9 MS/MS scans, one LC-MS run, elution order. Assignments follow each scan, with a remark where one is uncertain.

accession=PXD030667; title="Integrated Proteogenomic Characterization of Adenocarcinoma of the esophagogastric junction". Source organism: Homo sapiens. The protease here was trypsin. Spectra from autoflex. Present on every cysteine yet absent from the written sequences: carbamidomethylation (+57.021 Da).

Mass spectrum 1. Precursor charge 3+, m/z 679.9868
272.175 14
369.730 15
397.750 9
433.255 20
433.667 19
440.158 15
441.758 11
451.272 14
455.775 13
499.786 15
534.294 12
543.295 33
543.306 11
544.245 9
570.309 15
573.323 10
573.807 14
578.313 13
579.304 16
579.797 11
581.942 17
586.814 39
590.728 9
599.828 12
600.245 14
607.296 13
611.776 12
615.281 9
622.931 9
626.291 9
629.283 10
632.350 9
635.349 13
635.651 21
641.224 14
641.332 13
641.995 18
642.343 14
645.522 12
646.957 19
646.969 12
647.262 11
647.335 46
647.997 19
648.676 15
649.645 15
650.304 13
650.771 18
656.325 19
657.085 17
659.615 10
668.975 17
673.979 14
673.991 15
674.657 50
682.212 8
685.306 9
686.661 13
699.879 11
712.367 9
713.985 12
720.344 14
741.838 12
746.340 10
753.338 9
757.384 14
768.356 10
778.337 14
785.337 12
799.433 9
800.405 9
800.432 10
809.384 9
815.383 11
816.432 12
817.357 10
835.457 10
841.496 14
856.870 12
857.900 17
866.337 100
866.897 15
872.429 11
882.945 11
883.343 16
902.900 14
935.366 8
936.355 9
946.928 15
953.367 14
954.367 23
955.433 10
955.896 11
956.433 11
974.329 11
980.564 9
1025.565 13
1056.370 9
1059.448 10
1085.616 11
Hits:
- KPEKPLFSSASPQDSS(+79.97)PR (0.85)
- KPEKPLFSSASPQDS(+79.97)SPR (0.05)
Positional isomers that this scan does not fully resolve.
Share of listed intensity explained: 27% | Protein: Nuclear factor 1 B-type (NFIB, O00712) | Location: 318-335 | Observed mass: 2036.939 Da | Residues the ladder does not order: P2-K4, P5-A10, D14-S15, P17-R18
Marked peaks for the first candidate:
272.18 → y2
433.67 → y7(2+)
534.29 → b10-H2O(2+)
543.31 → b10(2+)
578.31 → b11-NH3(2+)
586.81 → b11(2+)
590.73 → y11-H2O(2+)
635.35 → b12(2+)
641.22 → y5
647.34 → prec-H3PO4(3+)
673.99 → prec-H2O(3+)
768.36 → y7-H3PO4
778.34 → y14(2+)
800.41 → b15(2+)
866.34 → y7
935.37 → y8-H2O
936.36 → y8-NH3
946.93 → y17-NH3(2+)
953.37 → y8
955.43 → y17(2+)
1085.62 → b10

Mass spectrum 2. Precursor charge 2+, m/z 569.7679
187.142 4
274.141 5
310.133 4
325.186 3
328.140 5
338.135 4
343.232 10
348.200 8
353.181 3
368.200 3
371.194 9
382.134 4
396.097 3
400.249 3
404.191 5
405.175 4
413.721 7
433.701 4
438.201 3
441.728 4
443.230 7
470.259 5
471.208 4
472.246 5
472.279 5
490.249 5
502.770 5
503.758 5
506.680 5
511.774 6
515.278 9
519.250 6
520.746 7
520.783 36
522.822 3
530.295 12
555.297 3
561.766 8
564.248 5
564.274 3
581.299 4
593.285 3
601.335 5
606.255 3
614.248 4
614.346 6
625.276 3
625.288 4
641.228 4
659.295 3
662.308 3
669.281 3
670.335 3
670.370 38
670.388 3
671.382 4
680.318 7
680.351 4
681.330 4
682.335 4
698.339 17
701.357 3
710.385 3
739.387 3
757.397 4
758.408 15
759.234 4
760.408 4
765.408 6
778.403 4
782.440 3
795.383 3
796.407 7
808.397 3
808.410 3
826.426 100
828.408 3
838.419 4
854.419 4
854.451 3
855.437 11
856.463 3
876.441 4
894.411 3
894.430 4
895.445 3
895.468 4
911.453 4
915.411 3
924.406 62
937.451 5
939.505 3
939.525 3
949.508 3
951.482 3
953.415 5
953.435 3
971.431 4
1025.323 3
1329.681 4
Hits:
- TLS(+79.97)SPTEPVK (0.95)
Share of listed intensity explained: 46% | Protein: Proteasome subunit beta type-10 (PSMB10, P40306) | Location: 227-236 | Observed mass: 1137.521 Da | Residues the ladder does not order: P5-T6, P8-K10
Marked peaks:
187.14 → a2
343.23 → y3
371.19 → b4-H3PO4
382.13 → b3
413.72 → y8-H3PO4(2+)
470.26 → y9-H3PO4(2+)
472.28 → y4
519.25 → y9(2+)
520.78 → prec-H3PO4(2+)
670.37 → y6
698.34 → b7-H3PO4
739.39 → y7-H2O
757.40 → y7
795.38 → b8-H3PO4
826.43 → y8-H3PO4
924.41 → y8
939.51 → y9-H3PO4

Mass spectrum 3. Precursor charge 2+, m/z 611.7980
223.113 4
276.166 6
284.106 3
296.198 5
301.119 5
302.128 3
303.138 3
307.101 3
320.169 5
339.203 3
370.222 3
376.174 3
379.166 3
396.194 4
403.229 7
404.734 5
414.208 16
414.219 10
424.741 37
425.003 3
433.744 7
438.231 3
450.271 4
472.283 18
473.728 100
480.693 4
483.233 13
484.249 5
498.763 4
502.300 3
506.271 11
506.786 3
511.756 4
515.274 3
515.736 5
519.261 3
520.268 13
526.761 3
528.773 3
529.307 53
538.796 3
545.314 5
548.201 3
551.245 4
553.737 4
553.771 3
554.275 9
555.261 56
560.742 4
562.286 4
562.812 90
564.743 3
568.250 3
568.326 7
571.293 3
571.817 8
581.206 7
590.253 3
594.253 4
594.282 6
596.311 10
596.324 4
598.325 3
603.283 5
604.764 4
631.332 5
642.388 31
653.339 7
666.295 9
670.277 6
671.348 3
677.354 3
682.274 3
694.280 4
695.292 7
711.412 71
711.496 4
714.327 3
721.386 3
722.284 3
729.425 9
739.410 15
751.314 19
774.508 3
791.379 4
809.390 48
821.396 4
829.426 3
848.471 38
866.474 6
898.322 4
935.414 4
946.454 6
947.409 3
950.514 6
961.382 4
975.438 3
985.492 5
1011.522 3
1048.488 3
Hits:
- LYHS(+79.97)LGPVTR (0.99)
Share of listed intensity explained: 65% | Protein: Ras-specific guanine nucleotide-releasing factor RalGPS2 (RALGPS2, Q86X27) | Location: 419-428 | Observed mass: 1221.581 Da | Residues the ladder does not order: P7-V8
Marked peaks:
276.17 → y2
396.19 → y7-H2O(2+)
414.22 → b3
424.74 → y8-H3PO4(2+)
472.28 → y4
473.73 → y8(2+)
483.23 → b4-H3PO4
506.27 → y9-H3PO4(2+)
515.74 → b9-H2O(2+)
529.31 → y5
555.26 → y9(2+)
562.81 → prec-H3PO4(2+)
581.21 → b4
596.32 → b5-H3PO4
603.28 → prec-NH3(2+)
642.39 → y6
653.34 → b6-H3PO4
711.41 → y7-H3PO4
751.31 → b6
791.38 → y7-H2O
809.39 → y7
848.47 → y8-H3PO4
946.45 → y8
950.51 → b9-H3PO4
1011.52 → y9-H3PO4
1048.49 → b9

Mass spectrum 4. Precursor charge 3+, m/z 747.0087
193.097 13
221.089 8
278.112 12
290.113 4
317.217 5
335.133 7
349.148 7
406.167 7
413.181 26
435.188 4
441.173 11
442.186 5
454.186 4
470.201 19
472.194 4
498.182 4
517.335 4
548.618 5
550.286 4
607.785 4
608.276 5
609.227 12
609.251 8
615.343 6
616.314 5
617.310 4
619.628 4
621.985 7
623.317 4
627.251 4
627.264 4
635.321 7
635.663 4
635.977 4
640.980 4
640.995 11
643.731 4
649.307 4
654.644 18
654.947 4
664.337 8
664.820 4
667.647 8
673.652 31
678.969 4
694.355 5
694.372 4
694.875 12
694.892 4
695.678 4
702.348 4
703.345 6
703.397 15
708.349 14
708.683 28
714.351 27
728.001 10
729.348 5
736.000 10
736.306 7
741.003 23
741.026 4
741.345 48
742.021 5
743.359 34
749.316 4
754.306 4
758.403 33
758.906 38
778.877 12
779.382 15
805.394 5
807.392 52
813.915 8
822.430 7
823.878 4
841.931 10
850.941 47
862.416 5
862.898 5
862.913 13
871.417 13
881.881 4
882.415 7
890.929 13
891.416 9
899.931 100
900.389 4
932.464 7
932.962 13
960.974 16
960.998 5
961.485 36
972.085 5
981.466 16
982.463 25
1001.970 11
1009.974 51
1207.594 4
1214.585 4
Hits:
- GYGYGQGAGTLS(+79.97)TDKGESLGIK (0.80)
- GYGYGQGAGTLST(+79.97)DKGESLGIK (0.20)
Positional isomers that this scan does not fully resolve.
Protein: Cysteine and glycine-rich protein 1 (CSRP1, P21291) | Location: 70-91 | Observed mass: 2238.004 Da
Marked peaks for the first candidate:
193.10 → a2
221.09 → b2
278.11 → b3
317.22 → y3
349.15 → int. YGQ
413.18 → a4
441.17 → b4
517.34 → y5
607.79 → y11(2+)
609.23 → b6-NH3
615.34 → y12-H3PO4(2+)
654.64 → y19(3+)
664.34 → y12(2+)
673.65 → y20(3+)
694.37 → y14-H3PO4(2+)
703.40 → y7
714.35 → prec-H3PO4(3+)
728.00 → y21(3+)
736.31 → b8-H2O
741.00 → prec-H2O(3+)
741.35 → prec-NH3(3+)
743.36 → y14(2+)
754.31 → b8
758.40 → y16-H3PO4(2+)
758.91 → y16-H3PO4(2+) M+1
778.88 → y15(2+)
779.38 → y15(2+) M+1
807.39 → y16(2+)
822.43 → y17-H3PO4(2+)
850.94 → y18-H3PO4(2+)
862.42 → y17-H2O(2+)
862.91 → y17-NH3(2+)
871.42 → y17(2+)
890.93 → y18-H2O(2+)
891.42 → y18-NH3(2+)
899.93 → y18(2+)
932.46 → y19-H3PO4(2+)
932.96 → y19-H3PO4(2+) M+1
961.00 → y20-H3PO4(2+)
981.47 → y19(2+)
1009.97 → y20(2+)
1214.59 → y11

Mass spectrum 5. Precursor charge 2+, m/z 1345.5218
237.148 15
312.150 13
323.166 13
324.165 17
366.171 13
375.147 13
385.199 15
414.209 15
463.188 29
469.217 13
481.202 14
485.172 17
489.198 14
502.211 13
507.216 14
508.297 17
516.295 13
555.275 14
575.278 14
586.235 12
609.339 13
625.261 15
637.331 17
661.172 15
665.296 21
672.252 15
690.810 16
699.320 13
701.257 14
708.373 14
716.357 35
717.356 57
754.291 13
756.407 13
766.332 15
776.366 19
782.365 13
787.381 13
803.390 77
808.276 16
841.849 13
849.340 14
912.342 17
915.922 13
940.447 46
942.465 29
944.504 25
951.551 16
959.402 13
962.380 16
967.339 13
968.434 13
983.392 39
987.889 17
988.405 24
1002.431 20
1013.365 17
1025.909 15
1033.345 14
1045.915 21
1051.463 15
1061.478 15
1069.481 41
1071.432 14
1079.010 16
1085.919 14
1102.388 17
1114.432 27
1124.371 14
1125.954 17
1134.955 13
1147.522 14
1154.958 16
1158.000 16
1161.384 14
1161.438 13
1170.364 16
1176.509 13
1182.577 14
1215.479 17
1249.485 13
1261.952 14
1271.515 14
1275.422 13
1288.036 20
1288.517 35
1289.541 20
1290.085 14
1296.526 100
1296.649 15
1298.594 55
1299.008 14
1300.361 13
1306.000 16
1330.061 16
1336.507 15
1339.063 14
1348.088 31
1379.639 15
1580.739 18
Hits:
- GLNGCES(+79.97)PDADDYFEHSPLSEDR (0.90)
Share of listed intensity explained: 28% | Protein: Isoform MEFA of Myocyte-specific enhancer factor 2A (MEF2A, Q02078-2) | Location: 92-114 | Observed mass: 2689.029 Da | Residues the ladder does not order: G1-C5, E6-D12, Y13-F14, P18-R23
Marked peaks:
324.17 → b4-H2O
485.17 → b5-NH3
489.20 → y4-NH3
502.21 → b5
699.32 → y6-NH3
716.36 → y6
803.39 → y7
912.34 → b9-H3PO4
940.45 → y8
983.39 → b10-H3PO4
1045.92 → y18-H3PO4(2+)
1051.46 → y9-H2O
1069.48 → y9
1085.92 → y18-H2O(2+)
1125.95 → y19-H3PO4(2+)
1296.53 → prec-H3PO4(2+)
1336.51 → prec-H2O(2+)
1379.64 → y11

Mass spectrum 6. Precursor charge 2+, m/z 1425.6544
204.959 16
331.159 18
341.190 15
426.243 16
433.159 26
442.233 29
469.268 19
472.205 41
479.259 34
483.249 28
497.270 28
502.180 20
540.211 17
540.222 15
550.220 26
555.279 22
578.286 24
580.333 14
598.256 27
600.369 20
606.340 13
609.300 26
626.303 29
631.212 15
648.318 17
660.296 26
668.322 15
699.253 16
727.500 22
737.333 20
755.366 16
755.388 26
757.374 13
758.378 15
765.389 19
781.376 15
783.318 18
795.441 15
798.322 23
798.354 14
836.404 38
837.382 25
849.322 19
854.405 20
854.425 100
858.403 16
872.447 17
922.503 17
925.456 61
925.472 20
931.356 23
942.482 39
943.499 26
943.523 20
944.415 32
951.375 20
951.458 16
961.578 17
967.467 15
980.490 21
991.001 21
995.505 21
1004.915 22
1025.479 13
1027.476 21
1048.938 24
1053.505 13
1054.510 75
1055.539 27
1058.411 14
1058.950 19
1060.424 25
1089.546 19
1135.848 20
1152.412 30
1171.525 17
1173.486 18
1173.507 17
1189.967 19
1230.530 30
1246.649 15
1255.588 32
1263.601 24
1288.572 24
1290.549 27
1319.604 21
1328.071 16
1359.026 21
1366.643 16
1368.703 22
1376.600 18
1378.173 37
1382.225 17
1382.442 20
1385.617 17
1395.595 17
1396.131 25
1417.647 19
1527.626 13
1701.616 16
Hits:
- APSAGLEEVAQPESVDVITSQSDS(+79.97)PTR (0.65)
- APSAGLEEVAQPESVDVITSQSDSPT(+79.97)R (0.20)
Positional isomers that this scan does not fully resolve.
Protein: Actin remodeling regulator NHS (NHS, Q6T4R5) | Location: 1306-1332 | Observed mass: 2849.294 Da
Marked peaks for the first candidate:
442.23 → y4-H3PO4
479.26 → b6-H2O
497.27 → b6
540.22 → y4
626.30 → b7
737.33 → b8-H2O
755.37 → b8
836.40 → b9-H2O
854.43 → b9
925.46 → b10
1053.51 → b11
1058.41 → y9
1366.64 → b14
1385.62 → y12

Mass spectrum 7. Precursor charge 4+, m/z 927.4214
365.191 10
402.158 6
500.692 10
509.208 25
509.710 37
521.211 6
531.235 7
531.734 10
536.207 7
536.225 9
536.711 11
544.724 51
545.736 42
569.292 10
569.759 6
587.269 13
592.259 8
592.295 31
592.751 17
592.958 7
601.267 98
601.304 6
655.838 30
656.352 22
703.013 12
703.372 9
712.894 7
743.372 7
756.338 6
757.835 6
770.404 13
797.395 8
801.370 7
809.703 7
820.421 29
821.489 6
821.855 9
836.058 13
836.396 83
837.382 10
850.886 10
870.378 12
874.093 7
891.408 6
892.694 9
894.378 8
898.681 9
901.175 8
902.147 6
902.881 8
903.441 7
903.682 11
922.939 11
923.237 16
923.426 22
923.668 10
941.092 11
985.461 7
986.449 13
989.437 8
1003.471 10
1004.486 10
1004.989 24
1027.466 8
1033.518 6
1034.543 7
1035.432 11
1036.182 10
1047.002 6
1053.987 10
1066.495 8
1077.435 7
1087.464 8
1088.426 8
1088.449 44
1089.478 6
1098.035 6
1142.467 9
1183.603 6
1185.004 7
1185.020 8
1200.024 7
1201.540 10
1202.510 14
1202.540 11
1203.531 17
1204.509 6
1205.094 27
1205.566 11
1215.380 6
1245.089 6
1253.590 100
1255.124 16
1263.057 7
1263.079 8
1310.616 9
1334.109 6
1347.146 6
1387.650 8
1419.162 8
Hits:
- HNLFEDNM(+15.99)ALPSESVS(+79.97)SLTDLKPPTGSNQASPAR (0.30)
- HNLFEDNM(+15.99)ALPSES(+79.97)VSSLTDLKPPTGSNQASPAR (0.25)
- HNLFEDNM(+15.99)ALPSESVSS(+79.97)LTDLKPPTGSNQASPAR (0.25)
Positional isomers that this scan does not fully resolve.
Observed mass: 3705.656 Da
Marked peaks for the first candidate:
365.19 → b3
500.69 → b8-NH3(2+)
509.21 → b8(2+)
536.21 → b9-NH3(2+)
544.72 → b9(2+)
592.26 → b10-H2O(2+)
592.75 → b10-NH3(2+)
601.27 → b10(2+)
655.84 → y13(2+)
703.37 → y14-H2O(2+)
743.37 → y7
756.34 → b6
757.84 → b13(2+)
820.42 → y16(2+)
836.06 → y24(3+)
850.89 → b15(2+)
870.38 → b7
922.94 → prec-H2O(4+)
985.46 → b18-H3PO4(2+)
1088.45 → b9
1142.47 → b20(2+)
1201.54 → b10
1202.54 → b10 M+1
1245.09 → y24-NH3(2+)
1253.59 → y24(2+)
1263.06 → b22(2+)
1419.16 → y27(2+)

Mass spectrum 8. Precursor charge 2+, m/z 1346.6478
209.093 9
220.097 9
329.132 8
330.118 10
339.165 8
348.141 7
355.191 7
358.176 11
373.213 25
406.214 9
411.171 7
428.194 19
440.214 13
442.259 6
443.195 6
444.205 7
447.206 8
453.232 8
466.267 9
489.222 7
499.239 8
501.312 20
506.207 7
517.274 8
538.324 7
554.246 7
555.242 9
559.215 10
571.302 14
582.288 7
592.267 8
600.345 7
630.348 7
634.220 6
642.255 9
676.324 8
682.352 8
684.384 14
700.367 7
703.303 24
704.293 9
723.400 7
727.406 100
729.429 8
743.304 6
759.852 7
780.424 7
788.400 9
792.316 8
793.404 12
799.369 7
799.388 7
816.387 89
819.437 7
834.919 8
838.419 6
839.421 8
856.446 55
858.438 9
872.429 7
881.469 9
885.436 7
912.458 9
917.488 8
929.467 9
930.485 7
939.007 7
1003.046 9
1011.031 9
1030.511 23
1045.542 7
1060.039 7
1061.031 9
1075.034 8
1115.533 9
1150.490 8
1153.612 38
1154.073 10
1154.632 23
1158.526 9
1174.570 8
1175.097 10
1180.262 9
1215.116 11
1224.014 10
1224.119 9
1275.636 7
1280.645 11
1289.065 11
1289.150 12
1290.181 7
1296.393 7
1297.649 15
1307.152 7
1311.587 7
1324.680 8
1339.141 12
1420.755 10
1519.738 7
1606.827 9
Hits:
- NMTVEQLLTGSPTS(+79.97)PTVEPEKPTR (0.95)
Share of listed intensity explained: 40% | Protein: (E3-independent) E2 ubiquitin-conjugating enzyme (UBE2O, Q9C0C9) | Location: 826-849 | Observed mass: 2691.281 Da | Residues the ladder does not order: N1-Q6, G10-S11, P12-S14, P15-V17, P22-R24
Marked peaks:
373.21 → y3
428.19 → b4-H2O
501.31 → y4
630.35 → y5
703.30 → b6
727.41 → y6
759.85 → y13(2+)
799.37 → b7-NH3
816.39 → b7
839.42 → y7-NH3
856.45 → y7
929.47 → b8
1030.51 → b9
1115.53 → y20-NH3(2+)
1153.61 → y10
1174.57 → b11
1175.10 → y22-H3PO4(2+)
1297.65 → prec-H3PO4(2+)

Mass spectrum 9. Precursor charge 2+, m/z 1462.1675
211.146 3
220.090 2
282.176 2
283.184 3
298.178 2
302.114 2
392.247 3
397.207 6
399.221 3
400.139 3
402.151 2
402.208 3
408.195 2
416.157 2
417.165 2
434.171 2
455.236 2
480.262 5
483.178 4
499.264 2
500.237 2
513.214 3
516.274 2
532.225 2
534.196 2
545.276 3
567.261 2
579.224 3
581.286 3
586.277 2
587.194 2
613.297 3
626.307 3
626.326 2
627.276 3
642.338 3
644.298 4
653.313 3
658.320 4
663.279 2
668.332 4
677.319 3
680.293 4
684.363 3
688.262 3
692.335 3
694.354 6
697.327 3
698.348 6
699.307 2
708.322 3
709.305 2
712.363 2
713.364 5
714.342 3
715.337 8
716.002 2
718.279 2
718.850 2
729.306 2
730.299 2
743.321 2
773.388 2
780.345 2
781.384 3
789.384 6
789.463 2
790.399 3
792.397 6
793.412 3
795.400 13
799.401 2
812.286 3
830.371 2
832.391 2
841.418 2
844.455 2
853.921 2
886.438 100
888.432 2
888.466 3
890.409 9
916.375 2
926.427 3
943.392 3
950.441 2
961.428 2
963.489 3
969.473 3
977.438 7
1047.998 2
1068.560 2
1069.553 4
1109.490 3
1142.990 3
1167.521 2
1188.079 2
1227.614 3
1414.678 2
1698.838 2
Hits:
- NMTSPIADFPAPPPYSAVT(+79.97)PPPDAFSR (0.80)
- NMTSPIADFPAPPPYS(+79.97)AVTPPPDAFSR (0.10)
Positional isomers that this scan does not fully resolve.
Protein: Synaptopodin-2 (SYNPO2, Q9UMS6) | Location: 608-634 | Observed mass: 2922.320 Da
Marked peaks for the first candidate:
397.21 → int. PIAD
399.22 → int. TSPI
416.16 → b4-H2O
434.17 → b4
480.26 → y4
513.21 → b5-H2O
613.30 → int. PPPYSA
626.31 → b6-H2O
627.28 → b6-NH3
644.30 → b6
692.34 → y6
697.33 → b7-H2O
715.34 → b7
789.38 → y7
792.40 → y15-H3PO4(2+)
830.37 → b8
832.39 → y15-H2O(2+)
886.44 → y8
969.47 → y9-H3PO4
977.44 → b9
1068.56 → y10-H3PO4
1188.08 → y22-H2O(2+)